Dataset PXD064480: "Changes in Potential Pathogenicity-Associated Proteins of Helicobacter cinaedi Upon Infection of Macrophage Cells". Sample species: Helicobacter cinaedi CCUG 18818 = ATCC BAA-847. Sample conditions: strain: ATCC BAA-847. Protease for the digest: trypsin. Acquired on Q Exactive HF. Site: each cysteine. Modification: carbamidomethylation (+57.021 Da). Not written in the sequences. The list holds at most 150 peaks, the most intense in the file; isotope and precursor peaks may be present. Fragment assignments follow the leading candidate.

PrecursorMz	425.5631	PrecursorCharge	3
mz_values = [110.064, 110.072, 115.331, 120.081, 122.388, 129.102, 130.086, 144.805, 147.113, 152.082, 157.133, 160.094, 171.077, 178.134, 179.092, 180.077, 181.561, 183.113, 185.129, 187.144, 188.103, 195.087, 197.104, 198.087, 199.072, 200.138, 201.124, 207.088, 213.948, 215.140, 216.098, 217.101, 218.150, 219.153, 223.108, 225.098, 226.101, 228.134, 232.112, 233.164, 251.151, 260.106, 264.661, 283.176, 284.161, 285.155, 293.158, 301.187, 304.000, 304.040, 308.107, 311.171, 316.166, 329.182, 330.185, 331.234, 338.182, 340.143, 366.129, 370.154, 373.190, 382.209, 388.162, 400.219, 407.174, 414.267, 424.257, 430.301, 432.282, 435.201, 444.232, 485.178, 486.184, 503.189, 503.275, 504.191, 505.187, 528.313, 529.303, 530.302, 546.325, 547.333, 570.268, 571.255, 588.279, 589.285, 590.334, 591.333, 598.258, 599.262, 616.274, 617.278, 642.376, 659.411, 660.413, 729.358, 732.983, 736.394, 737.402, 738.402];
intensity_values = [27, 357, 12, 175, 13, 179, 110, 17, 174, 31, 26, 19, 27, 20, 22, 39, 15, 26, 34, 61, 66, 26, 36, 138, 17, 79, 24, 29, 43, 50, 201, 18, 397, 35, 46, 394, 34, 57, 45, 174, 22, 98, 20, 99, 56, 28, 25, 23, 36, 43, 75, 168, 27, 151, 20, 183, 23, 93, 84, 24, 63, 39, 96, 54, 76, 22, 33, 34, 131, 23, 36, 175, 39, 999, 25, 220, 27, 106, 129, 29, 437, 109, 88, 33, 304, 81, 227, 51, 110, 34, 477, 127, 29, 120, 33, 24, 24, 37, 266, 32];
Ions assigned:
- imm. H, 110.072
- y1-H2O, 129.102
- y1-NH3, 130.086
- y1, 147.113
- int. IA-CO, 157.133
- int. IA, 185.129
- int. TI-CO, 187.144
- int. NT-CO, 188.103
- a2, 197.104
- int. NT-H2O, 198.087
- y2-H2O, 200.138
- y2-NH3, 201.124
- b2-H2O, 207.088
- int. TI, 215.140
- int. NT, 216.098
- int. NT isotope, 217.101
- y2, 218.150
- y2 isotope, 219.153
- b2, 225.098
- b2 isotope, 226.101
- int. IN, 228.134
- y5-H2O++, 264.661
- int. INT-H2O, 311.171
- int. INT, 329.182
- int. INT isotope, 330.185
- y3, 331.234
- int. SYD, 366.129
- b3-H2O, 370.154
- b3, 388.162
- int. NTIA, 400.219
- y4-H2O, 414.267
- y4, 432.282
- b4-H2O, 485.178
- b4-H2O isotope, 486.184
- b4, 503.189
- b4 isotope, 504.191
- y5-H2O, 528.313
- y5-NH3, 529.303
- y5-NH3 isotope, 530.302
- y5, 546.325
- y5 isotope, 547.333
- a5, 588.279
- a5 isotope, 589.285
- b5-H2O, 598.258
- b5-H2O isotope, 599.262
- b5, 616.274
- b5 isotope, 617.278
- y6, 659.411
- y6 isotope, 660.413
- b6, 729.358
Interpretation: HSYDIINTIAK, probability 0.99
PTMs: none; Mass error: +0.6 ppm; Matched intensity: 73%; Bonds covered: 9 of 10; Protein match: Pyridine nucleotide-disulfide oxidoreductase (trxB_2, A0AAI8ML46); Location: 309-319; Organism: Helicobacter cinaedi; Observed mass: 1273.667 Da